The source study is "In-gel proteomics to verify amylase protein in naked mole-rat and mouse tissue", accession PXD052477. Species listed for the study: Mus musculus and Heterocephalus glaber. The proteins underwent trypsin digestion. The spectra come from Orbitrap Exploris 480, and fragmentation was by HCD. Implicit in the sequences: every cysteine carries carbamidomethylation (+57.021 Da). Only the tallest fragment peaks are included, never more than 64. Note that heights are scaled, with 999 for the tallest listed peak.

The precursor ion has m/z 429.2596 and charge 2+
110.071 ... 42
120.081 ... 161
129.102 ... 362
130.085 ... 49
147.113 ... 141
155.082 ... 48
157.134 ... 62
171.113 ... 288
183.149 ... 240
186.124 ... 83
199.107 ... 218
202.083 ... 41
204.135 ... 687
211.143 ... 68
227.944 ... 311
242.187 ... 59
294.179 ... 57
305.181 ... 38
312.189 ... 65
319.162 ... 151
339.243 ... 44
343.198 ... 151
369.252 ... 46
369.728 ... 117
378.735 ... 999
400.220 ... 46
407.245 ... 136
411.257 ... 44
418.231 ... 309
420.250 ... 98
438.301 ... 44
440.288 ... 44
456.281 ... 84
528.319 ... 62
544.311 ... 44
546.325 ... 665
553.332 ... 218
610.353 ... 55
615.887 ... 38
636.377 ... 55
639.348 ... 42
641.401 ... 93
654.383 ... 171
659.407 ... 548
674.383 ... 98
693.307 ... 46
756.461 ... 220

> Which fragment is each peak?
147.113 [y1]; 204.135 [y2]; 319.162 [y3]; 418.231 [y4]; 546.325 [y5]; 659.407 [y6]; 756.461 [y7]; 378.735 [y7²⁺]; 199.107 [b2]; 312.189 [b3]; 440.288 [b4]; 654.383 [b6]; 129.102 [y1-H2O]; 130.085 [y1-NH3]; 186.124 [y2-H2O]; 400.220 [y4-H2O]; 528.319 [y5-H2O]; 641.401 [y6-H2O]; 369.728 [y7-H2O²⁺]; 294.179 [b3-H2O]; 636.377 [b6-H2O]; 171.113 [a2]; 420.250 [prec-H2O²⁺]; 183.149 [int PI-CO]; 211.143 [int PI]; 242.187 [int IK]; 343.198 [int KVD]; 456.281 [int IKVD]; 553.332 [int PIKVD]; 610.353 [int PIKVDG]

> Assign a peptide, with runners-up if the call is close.
TPIKVDGK (firm)

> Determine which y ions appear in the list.
y1, y2, y3, y4, y5, y6 and y7.

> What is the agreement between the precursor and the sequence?
+3.3 ppm, based on a calculated m/z of 429.2582.

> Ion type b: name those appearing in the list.
b2, b3, b4 and b6.